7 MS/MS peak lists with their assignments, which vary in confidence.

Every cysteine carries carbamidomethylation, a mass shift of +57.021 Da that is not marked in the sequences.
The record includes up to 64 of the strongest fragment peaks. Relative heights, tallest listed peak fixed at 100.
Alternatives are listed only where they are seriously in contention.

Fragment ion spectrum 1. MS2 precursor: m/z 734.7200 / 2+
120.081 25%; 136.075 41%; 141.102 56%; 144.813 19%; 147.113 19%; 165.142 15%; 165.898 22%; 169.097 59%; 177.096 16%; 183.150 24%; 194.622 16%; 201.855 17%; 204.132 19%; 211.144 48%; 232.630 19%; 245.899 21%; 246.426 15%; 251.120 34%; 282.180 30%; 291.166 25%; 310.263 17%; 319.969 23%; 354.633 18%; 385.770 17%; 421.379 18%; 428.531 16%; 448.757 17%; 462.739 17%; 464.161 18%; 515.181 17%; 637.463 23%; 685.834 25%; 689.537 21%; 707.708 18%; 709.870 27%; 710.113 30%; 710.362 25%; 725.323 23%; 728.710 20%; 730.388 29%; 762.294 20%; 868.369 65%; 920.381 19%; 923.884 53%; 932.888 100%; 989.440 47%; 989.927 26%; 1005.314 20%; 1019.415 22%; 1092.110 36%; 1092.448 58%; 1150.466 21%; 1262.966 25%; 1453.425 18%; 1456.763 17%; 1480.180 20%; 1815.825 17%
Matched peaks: none
Sequence: no peptide assigned

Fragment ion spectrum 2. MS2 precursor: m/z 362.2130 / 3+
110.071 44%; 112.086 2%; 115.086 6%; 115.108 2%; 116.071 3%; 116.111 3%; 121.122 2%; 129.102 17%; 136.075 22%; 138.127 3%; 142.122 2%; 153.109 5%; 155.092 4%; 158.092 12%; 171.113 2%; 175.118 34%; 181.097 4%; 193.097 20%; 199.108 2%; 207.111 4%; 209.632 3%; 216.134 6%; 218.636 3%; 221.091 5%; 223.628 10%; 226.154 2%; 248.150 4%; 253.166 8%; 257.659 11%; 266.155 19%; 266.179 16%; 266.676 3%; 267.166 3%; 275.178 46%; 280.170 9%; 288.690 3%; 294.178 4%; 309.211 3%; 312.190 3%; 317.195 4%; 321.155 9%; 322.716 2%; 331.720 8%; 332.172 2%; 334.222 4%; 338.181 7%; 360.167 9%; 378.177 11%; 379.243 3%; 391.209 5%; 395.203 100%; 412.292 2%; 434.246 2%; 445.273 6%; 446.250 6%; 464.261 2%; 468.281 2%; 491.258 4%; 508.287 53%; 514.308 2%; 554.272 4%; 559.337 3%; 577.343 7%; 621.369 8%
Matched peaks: 175.12 = y1, 338.18 = y2, 395.20 = y3, 508.29 = y4, 621.37 = y5, 464.26 = b4, 577.34 = b5, 158.09 = y1-NH3, 321.16 = y2-NH3, 378.18 = y3-NH3, 491.26 = y4-NH3, 248.15 = b2-H2O, 446.25 = b4-H2O, 223.63 = b4-H2O++, 559.34 = b5-H2O, 280.17 = b5-H2O++, 171.11 = int. IG, 181.10 = int. PT-H2O, 193.10 = int. GY-CO, 199.11 = int. PT, 221.09 = int. GY, 226.15 = int. KP, 294.18 = int. PTL-H2O, 312.19 = int. PTL, 110.07 = immonium H, 112.09 = immonium R-NH3, 136.08 = immonium Y
Sequence: HKPTLIGYR
Chance of being right: 95%
Runners-up: none in contention

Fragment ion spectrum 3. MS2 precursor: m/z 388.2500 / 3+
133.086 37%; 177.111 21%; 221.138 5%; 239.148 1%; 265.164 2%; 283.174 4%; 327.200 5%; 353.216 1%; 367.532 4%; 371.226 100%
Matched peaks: none
Sequence: none found

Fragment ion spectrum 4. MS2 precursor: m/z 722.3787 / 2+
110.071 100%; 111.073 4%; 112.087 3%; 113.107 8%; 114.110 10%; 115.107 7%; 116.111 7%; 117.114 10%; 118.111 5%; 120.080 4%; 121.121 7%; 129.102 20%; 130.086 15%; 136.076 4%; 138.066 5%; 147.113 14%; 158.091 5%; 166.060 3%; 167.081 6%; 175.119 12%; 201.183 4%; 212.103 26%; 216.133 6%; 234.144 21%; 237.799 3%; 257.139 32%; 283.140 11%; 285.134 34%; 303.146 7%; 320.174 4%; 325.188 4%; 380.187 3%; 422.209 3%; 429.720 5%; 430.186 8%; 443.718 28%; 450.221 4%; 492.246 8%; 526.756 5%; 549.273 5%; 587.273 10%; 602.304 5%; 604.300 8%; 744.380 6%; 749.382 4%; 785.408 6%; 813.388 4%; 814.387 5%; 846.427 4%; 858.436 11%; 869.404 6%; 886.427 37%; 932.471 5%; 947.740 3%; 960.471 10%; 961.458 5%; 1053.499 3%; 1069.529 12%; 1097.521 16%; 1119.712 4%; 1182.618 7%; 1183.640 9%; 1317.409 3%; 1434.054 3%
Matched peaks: 147.11 = y1, 234.14 = y2, 285.13 = b2, 604.30 = b4, 886.43 = b7, 443.72 = b7++, 492.25 = b8++, 1097.52 = b9, 549.27 = b9++, 129.10 = y1-H2O, 130.09 = y1-NH3, 216.13 = y2-H2O, 430.19 = b3-H2O, 587.27 = b4-NH3, 869.40 = b7-NH3, 257.14 = a2, 858.44 = a7, 1069.53 = a9, 212.10 = int. NP, 283.14 = int. PAN, 325.19 = int. PNI, 110.07 = immonium H, 112.09 = immonium R-NH3, 120.08 = immonium F, 136.08 = immonium Y, 111.07 = immonium H iso1
Sequence: HFYRPANPNISK
Chance of being right: 95%
Runners-up: none in contention

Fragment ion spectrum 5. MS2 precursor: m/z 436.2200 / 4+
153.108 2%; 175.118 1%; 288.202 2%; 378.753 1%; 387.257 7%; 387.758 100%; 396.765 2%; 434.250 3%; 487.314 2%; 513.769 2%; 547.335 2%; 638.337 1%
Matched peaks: none
Sequence: no peptide assigned

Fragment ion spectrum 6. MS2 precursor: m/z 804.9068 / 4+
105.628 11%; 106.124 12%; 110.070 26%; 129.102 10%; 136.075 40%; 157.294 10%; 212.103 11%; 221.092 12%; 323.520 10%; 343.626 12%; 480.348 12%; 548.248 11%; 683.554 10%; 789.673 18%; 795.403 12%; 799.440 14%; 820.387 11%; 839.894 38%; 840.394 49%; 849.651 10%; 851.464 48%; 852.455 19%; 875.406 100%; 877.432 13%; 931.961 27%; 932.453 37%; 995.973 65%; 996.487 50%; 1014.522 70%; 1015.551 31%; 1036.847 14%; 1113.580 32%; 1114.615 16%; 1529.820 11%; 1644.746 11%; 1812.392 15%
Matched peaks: 851.46 = y8, 1014.52 = y9, 1113.58 = y10, 795.40 = b7, 839.89 = b16++, 875.41 = b17++, 931.96 = b18++, 995.97 = b19++, 129.10 = y1-H2O, 221.09 = int. YG, 110.07 = immonium H, 136.08 = immonium Y, 840.39 = b16++ iso1
Sequence: SMVQHVIDTAHSIGSDAIQLVYGYGADKLK
Chance of being right: 90%
Runners-up: none in contention

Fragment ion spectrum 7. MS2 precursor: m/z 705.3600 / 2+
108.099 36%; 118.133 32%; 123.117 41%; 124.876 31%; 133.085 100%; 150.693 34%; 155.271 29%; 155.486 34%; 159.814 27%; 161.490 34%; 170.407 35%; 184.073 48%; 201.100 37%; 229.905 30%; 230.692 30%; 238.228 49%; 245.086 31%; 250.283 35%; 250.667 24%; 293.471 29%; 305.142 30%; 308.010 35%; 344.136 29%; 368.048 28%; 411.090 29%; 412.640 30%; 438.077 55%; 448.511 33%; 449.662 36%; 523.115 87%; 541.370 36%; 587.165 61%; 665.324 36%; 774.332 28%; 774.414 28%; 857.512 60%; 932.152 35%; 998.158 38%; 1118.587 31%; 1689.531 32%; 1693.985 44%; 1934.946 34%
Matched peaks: none
Sequence: not identified

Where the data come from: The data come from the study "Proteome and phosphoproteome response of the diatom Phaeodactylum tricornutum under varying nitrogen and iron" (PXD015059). The sample: organism: Phaeodactylum tricornutum; material: cells. Digested with trypsin. Acquired on LTQ Orbitrap Velos.